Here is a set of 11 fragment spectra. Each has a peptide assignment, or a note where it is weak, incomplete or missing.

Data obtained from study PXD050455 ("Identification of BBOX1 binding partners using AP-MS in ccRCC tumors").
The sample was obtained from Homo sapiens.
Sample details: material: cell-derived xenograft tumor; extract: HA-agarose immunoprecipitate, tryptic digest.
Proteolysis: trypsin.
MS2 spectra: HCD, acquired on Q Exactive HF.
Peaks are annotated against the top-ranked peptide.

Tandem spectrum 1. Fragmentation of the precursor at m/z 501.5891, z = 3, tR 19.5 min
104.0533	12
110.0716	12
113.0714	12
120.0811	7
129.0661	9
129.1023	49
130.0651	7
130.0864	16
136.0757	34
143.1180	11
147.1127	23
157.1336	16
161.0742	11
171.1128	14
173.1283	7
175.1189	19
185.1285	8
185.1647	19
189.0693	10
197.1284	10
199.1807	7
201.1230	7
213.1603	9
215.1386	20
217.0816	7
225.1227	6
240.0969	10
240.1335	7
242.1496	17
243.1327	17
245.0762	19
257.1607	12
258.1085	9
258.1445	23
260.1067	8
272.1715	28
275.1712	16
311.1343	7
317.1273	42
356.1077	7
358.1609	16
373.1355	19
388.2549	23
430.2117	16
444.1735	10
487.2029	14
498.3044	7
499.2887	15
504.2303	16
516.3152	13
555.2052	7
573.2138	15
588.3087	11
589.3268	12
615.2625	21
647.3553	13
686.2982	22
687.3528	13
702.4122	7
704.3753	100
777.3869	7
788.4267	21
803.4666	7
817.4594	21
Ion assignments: 104.0533 [immonium M], 129.1023 [y1-H2O], 130.0864 [y1-NH3], 143.1180 [LG-CO internal], 147.1127 [y1], 157.1336 [AL-CO internal], 161.0742 [GM-CO internal], 171.1128 [LG internal], 185.1285 [AL internal], 189.0693 [GM internal], 215.1386 [a2], 217.0816 [ED-CO internal], 225.1227 [b2-H2O], 240.0969 [EQ-H2O internal], 242.1496 [QL internal], 243.1327 [b2], 245.0762 [ED internal], 257.1607 [y2-H2O], 258.1085 [EQ internal], 258.1445 [y2-NH3], 260.1067 [MQ internal], 275.1712 [y2], 317.1273 [GMQ internal], 358.1609 [b3], 373.1355 [DEQ internal], 388.2549 [y3], 430.2117 [LGMQ internal], 444.1735 [DEQA internal], 487.2029 [b4], 498.3044 [y4-H2O], 499.2887 [y4-NH3], 516.3152 [y4], 615.2625 [b5], 647.3553 [y5], 686.2982 [b6], 687.3528 [y6-NH3], 704.3753 [y6], 817.4594 [y7]
Peptide candidates:
- IEDEQALGMQLQK, probability 0.99
PTMs: none
Molecular formula: C63H107N17O23S
Matched intensity: 69%
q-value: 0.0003
Residues the ladder does not order: I1-E2

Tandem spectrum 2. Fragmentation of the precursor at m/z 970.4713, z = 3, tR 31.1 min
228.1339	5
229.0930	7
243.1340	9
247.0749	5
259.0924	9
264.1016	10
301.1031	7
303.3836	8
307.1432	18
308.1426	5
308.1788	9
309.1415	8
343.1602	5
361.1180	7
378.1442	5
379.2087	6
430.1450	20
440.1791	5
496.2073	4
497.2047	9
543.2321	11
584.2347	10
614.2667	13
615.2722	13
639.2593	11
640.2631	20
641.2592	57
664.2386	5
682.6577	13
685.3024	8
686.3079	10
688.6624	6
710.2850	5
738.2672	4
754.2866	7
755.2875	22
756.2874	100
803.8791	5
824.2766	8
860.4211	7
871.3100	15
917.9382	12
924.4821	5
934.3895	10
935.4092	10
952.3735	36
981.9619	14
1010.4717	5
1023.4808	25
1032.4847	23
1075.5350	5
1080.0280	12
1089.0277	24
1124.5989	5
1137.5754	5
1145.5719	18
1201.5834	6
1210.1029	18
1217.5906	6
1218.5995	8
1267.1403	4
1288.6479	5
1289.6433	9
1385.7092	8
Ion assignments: 247.0749 [y2-NH3], 264.1016 [y2], 361.1180 [y3-NH3], 378.1442 [y3], 379.2087 [b4], 803.8791 [b14(2+)], 860.4211 [b15(2+)], 917.9382 [b16(2+)], 981.9619 [b17(2+)], 1023.4808 [b18-H2O(2+)], 1032.4847 [b18(2+)], 1080.0280 [b19-H2O(2+)], 1089.0277 [b19(2+)], 1145.5719 [b20(2+)], 1201.5834 [b21-NH3(2+)], 1210.1029 [b21(2+)]
Peptide candidates:
- VAHAKEENLSMHQMLDQTLLELNNM, probability 0.90
PTMs: none
Molecular formula: C122H201N35O41S3
Matched intensity: 25%
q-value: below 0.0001
Residues the ladder does not order: V1-A4, K5-M14, N24-M25

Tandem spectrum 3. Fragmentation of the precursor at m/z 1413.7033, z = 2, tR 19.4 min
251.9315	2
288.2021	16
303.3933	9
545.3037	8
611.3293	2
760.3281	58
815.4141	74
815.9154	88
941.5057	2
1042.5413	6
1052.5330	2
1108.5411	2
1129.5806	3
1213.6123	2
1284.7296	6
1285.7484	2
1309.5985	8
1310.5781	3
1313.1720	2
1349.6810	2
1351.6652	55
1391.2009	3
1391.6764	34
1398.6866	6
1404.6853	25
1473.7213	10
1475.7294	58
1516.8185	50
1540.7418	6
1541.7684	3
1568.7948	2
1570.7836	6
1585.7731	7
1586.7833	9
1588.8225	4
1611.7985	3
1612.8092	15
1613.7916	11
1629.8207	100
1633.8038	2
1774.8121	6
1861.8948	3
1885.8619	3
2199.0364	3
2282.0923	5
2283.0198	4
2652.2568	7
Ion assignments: 545.3037 [y4], 611.3293 [b6], 941.5057 [y8], 1042.5413 [y9], 1108.5411 [y21(2+)], 1129.5806 [y10], 1213.6123 [y23(2+)], 1351.6652 [b13], 1404.6853 [precursor-H2O(2+)], 1475.7294 [y14], 1861.8948 [y18], 1885.8619 [b19], 2199.0364 [y21-NH3], 2282.0923 [b23], 2652.2568 [b26]
Peptide candidates:
- MAPTPIPTRSPSDSSTASTPVAEQIER, probability 0.90
PTMs: none
Molecular formula: C118H196N34O44S
Matched intensity: 25%
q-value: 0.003
Residues the ladder does not order: M1-T4, P5-I6, P7-R9, S10-D13, S14-A17, P20-E23, Q24-E26

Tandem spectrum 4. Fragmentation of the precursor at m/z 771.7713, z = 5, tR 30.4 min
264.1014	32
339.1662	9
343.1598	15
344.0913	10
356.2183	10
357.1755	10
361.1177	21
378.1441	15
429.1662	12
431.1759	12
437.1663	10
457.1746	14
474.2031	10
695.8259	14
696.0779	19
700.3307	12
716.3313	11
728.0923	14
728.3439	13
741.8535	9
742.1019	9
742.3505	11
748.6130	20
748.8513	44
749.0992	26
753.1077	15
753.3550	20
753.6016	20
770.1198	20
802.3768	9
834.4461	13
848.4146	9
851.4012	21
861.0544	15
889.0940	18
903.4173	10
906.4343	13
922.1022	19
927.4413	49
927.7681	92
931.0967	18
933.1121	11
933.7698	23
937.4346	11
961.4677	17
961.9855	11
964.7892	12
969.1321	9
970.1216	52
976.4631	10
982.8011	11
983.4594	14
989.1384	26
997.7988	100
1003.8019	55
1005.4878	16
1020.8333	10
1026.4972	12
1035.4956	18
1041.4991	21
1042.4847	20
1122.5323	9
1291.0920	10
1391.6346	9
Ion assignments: 264.1014 [y2], 339.1662 [ENL-H2O internal], 356.2183 [LLE internal], 357.1755 [ENL internal], 361.1177 [y3-NH3], 378.1441 [y3], 431.1759 [b4], 474.2031 [y4-NH3], 716.3313 [y6-NH3], 802.3768 [b21(3+)], 851.4012 [b22(3+)], 889.0940 [b23(3+)], 927.4413 [b24(3+)], 927.7681 [b24(3+) M+1], 961.4677 [b17(2+)], 970.1216 [b25(3+)], 1003.8019 [b26(3+)], 1041.4991 [b27(3+)]
Peptide candidates:
- SIDDLEEKVAHAKEENLSMHQM[Oxidation]LDQTLLELNNM, probability 0.50
- SIDDLEEKVAHAKEENLSM[Oxidation]HQMLDQTLLELNNM, probability 0.40
Too few site-determining ions to place the modification firmly.

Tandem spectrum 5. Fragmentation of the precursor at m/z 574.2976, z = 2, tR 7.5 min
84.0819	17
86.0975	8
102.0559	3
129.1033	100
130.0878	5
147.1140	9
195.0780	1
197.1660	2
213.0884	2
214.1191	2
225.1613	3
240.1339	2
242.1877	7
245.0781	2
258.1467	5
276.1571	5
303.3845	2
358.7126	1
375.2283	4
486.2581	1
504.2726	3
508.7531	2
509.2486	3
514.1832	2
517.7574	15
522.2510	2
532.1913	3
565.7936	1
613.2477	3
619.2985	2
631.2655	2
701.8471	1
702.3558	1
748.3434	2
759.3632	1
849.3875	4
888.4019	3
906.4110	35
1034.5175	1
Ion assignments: 84.0819 [immonium K-NH3], 86.0975 [immonium L/I], 102.0559 [immonium E], 129.1033 [y1-H2O], 130.0878 [y1-NH3], 147.1140 [y1], 225.1613 [b2-NH3], 242.1877 [b2], 245.0781 [ED internal], 258.1467 [y2-H2O], 276.1571 [y2], 375.2283 [y3], 486.2581 [y4-H2O], 504.2726 [y4], 508.7531 [y9-H2O(2+)], 509.2486 [y9-NH3(2+)], 517.7574 [y9(2+)], 565.7936 [precursor-NH3(2+)], 619.2985 [y5], 748.3434 [y6], 849.3875 [y7], 888.4019 [y8-H2O], 906.4110 [y8], 1034.5175 [y9]
Peptide candidates:
- LKGTEDEVEK, probability 0.99
PTMs: none
Molecular formula: C48H82N12O20
Matched intensity: 90%
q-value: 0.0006
Residues the ladder does not order: none

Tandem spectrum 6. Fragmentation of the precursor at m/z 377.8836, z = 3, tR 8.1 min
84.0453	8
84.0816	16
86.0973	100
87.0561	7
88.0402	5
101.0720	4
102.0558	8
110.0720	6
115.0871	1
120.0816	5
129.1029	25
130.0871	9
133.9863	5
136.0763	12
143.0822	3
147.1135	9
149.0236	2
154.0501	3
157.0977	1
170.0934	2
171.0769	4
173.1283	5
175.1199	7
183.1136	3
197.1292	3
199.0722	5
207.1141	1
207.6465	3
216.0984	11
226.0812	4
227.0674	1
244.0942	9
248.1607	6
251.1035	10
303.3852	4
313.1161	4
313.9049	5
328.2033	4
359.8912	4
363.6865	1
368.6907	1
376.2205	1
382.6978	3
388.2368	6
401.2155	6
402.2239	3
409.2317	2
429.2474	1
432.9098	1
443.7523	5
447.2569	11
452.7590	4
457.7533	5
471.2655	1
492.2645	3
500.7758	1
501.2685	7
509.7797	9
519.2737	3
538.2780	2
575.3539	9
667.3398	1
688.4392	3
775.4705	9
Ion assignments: 84.0453 [immonium E-H2O], 84.0816 [immonium K-NH3], 86.0973 [immonium L/I], 87.0561 [immonium N], 101.0720 [immonium Q], 102.0558 [immonium E], 129.1029 [y1-H2O], 130.0871 [y1-NH3], 147.1135 [y1], 216.0984 [NE-CO internal], 226.0812 [NE-H2O internal], 244.0942 [NE internal], 248.1607 [y2], 376.2205 [y3], 388.2368 [y7(2+)], 429.2474 [y4-H2O], 443.7523 [y8-H2O(2+)], 447.2569 [y4], 452.7590 [y8(2+)], 500.7758 [y9-H2O(2+)], 501.2685 [y9-NH3(2+)], 509.7797 [y9(2+)], 575.3539 [y5], 688.4392 [y6], 775.4705 [y7]
Peptide candidates:
- INESIKAQTK, probability 0.99
PTMs: none
Molecular formula: C48H86N14O17
Matched intensity: 67%
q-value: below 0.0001
Residues the ladder does not order: none

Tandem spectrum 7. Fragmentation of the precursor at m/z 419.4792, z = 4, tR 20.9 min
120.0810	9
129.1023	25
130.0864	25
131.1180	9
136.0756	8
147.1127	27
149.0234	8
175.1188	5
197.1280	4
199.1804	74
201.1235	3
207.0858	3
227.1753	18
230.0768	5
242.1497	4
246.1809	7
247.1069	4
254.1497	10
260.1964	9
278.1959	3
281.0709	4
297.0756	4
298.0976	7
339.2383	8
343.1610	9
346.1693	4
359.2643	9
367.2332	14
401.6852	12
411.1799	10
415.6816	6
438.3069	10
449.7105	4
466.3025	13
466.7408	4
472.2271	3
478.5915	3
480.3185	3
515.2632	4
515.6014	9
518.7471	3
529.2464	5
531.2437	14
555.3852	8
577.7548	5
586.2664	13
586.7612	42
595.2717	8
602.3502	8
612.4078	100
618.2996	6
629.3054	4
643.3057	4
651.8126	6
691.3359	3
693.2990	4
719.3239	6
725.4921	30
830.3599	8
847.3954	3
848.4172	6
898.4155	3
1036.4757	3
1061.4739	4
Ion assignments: 120.0810 [immonium F], 129.1023 [y1-H2O], 130.0864 [y1-NH3], 136.0756 [immonium Y], 147.1127 [y1], 242.1497 [b2], 260.1964 [y2], 472.2271 [b7-NH3(2+)], 478.5915 [y11(3+)], 602.3502 [y5], 643.3057 [b10-NH3(2+)], 651.8126 [b10(2+)]
Peptide candidates:
- LQYFRDHINDIIK, probability 0.90
PTMs: none
Molecular formula: C77H119N21O21
Matched intensity: 19%
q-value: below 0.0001
Residues the ladder does not order: L1-Q2, Y3-I8, N9-D10

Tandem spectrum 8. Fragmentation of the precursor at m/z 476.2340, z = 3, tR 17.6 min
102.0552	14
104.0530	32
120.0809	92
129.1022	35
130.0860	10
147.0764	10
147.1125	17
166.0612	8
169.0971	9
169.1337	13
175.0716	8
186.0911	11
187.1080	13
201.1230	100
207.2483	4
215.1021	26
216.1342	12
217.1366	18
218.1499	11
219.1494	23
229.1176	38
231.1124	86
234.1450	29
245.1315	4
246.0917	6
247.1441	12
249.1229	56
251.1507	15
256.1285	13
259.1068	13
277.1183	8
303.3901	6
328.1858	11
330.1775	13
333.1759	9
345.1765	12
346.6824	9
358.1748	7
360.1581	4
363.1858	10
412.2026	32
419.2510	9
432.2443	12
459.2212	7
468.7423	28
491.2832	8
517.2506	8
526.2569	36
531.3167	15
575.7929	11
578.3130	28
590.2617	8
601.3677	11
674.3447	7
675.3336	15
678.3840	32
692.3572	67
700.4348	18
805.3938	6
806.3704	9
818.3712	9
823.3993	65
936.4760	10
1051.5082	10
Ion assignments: 102.0552 [a1], 104.0530 [immonium M], 120.0809 [immonium F], 129.1022 [y1-H2O], 130.0860 [y1-NH3], 147.1125 [y1], 187.1080 [VD-CO internal], 201.1230 [DL-CO internal], 215.1021 [VD internal], 216.1342 [y2-H2O], 217.1366 [LM-CO internal], 219.1494 [FV-CO internal], 229.1176 [DL internal], 234.1450 [y2], 245.1315 [LM internal], 246.0917 [MN internal], 247.1441 [FV internal], 249.1229 [a2], 259.1068 [b2-H2O], 277.1183 [b2], 328.1858 [VDL internal], 330.1775 [NSK internal], 345.1765 [y3-H2O], 346.6824 [y6(2+)], 358.1748 [b3-H2O], 360.1581 [DLM internal], 363.1858 [y3], 412.2026 [y7(2+)], 459.2212 [NSKE internal], 468.7423 [y8(2+)], 491.2832 [y4], 517.2506 [y9-H2O(2+)], 526.2569 [y9(2+)], 575.7929 [y10(2+)], 578.3130 [y5], 674.3447 [y6-H2O], 675.3336 [y6-NH3], 692.3572 [y6], 805.3938 [y7-H2O], 806.3704 [y7-NH3], 823.3993 [y7], 936.4760 [y8], 1051.5082 [y9]
Peptide candidates:
- EFVDLMNSKESK, probability 0.99
PTMs: none
Molecular formula: C61H99N15O22S
Matched intensity: 75%
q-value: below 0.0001
Residues the ladder does not order: E1-F2

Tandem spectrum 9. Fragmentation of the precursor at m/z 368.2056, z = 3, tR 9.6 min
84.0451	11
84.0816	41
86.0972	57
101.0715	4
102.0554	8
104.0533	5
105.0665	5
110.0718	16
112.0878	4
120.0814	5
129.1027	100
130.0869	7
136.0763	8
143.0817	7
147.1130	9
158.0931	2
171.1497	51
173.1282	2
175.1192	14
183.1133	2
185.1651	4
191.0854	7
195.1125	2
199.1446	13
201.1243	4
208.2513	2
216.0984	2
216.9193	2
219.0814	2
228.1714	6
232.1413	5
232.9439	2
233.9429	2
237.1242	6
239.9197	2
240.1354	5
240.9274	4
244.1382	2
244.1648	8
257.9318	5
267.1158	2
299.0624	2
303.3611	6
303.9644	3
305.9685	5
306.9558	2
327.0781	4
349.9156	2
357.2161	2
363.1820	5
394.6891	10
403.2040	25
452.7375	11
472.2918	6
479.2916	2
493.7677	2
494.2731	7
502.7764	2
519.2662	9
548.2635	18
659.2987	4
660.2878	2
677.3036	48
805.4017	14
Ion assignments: 84.0451 [immonium E-H2O], 84.0816 [immonium K-NH3], 101.0715 [immonium Q], 102.0554 [immonium E], 104.0533 [immonium M], 112.0878 [immonium R-NH3], 158.0931 [y1-NH3], 171.1497 [a2], 175.1192 [y1], 199.1446 [b2], 232.1413 [y2], 357.2161 [VKE internal], 363.1820 [y3], 394.6891 [y7-NH3(2+)], 403.2040 [y7(2+)], 452.7375 [y8(2+)], 548.2635 [y5], 659.2987 [y6-H2O], 677.3036 [y6], 805.4017 [y7]
Peptide candidates:
- VVVKEGQMGR, probability 0.99
PTMs: none
Molecular formula: C46H83N15O14S
Matched intensity: 46%
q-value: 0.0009
Residues the ladder does not order: G6-Q7

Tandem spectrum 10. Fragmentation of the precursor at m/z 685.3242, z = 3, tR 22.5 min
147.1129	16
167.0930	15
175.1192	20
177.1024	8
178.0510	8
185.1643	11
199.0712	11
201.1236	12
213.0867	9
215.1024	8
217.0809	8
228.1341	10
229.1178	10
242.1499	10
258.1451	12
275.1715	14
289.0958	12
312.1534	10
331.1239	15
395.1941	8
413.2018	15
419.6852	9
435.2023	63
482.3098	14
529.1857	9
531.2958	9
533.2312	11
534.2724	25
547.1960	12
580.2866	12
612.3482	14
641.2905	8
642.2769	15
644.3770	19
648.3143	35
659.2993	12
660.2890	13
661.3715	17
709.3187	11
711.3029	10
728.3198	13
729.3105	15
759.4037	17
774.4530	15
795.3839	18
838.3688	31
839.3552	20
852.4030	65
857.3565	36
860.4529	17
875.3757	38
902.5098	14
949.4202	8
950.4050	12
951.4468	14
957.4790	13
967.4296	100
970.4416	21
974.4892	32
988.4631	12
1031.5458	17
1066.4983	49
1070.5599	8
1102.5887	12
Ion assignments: 147.1129 [y1], 199.0712 [SE-H2O internal], 201.1236 [TV internal], 213.0867 [b2-NH3], 215.1024 [VD internal], 217.0809 [SE internal], 258.1451 [y2-NH3], 275.1715 [y2], 289.0958 [C[Carbamidomethyl]Q internal], 312.1534 [b3-NH3], 331.1239 [TGGD internal], 413.2018 [b4-NH3], 435.2023 [y3], 534.2724 [y4], 641.2905 [b7-H2O], 642.2769 [b7-NH3], 648.3143 [y5], 659.2993 [b7], 728.3198 [b8-H2O], 729.3105 [b8-NH3], 795.3839 [y6], 852.4030 [y7], 857.3565 [b9-H2O], 875.3757 [b9], 949.4202 [y8-H2O], 950.4050 [y8-NH3], 967.4296 [y8], 970.4416 [b10-H2O], 988.4631 [b10], 1066.4983 [y9]
Peptide candidates:
- QTVTGGDSEIVDGFNVC[Carbamidomethyl]QK, probability 0.99
PTMs: carbamidomethylation on C17
Molecular formula: C85H136N24O33S
Matched intensity: 59%
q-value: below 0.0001
Residues the ladder does not order: Q1-D7, S8-E9

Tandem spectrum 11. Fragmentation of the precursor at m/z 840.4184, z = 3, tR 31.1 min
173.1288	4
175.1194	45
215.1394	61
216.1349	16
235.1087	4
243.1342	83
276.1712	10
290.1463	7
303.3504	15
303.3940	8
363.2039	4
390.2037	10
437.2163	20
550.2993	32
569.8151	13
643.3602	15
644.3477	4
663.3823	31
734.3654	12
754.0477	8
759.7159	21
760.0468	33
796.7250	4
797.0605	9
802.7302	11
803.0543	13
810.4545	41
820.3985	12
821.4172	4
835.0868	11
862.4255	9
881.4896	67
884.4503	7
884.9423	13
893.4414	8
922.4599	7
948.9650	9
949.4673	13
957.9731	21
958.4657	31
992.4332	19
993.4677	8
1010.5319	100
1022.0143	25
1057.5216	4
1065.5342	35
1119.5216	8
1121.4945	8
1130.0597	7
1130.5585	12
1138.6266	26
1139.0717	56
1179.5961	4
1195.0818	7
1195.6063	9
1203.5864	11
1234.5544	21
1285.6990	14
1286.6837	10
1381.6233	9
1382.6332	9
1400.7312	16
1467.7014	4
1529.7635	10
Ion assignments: 175.1194 [y1], 215.1394 [a2], 216.1349 [SK internal], 235.1087 [FS internal], 243.1342 [b2], 276.1712 [FK internal], 290.1463 [y2], 363.2039 [FSK internal], 390.2037 [b3], 437.2163 [y3], 550.2993 [y4], 569.8151 [y9(2+)], 643.3602 [y10(2+)], 663.3823 [y5], 734.3654 [b6], 759.7159 [y18(3+)], 760.0468 [y18(3+) M+1], 802.7302 [y19(3+)], 810.4545 [y6], 820.3985 [y13-H2O(2+)], 862.4255 [b7], 881.4896 [y7], 884.4503 [y14-H2O(2+)], 884.9423 [y14-NH3(2+)], 893.4414 [y14(2+)], 948.9650 [y15-H2O(2+)], 949.4673 [y15-NH3(2+)], 957.9731 [y15(2+)], 1010.5319 [y8], 1022.0143 [y16(2+)], 1065.5342 [y17(2+)], 1130.0597 [y18-H2O(2+)], 1130.5585 [y18-NH3(2+)], 1138.6266 [y9], 1139.0717 [y18(2+)], 1195.0818 [y19-NH3(2+)], 1203.5864 [y19(2+)], 1234.5544 [b10], 1285.6990 [y10], 1381.6233 [b11], 1382.6332 [b11 M+1], 1529.7635 [y12]
Peptide candidates:
- IEFSKEQQDEFKEAFLLFDR, probability 0.98
PTMs: none
Molecular formula: C116H171N27O36
Matched intensity: 82%
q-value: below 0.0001
Residues the ladder does not order: D9-E10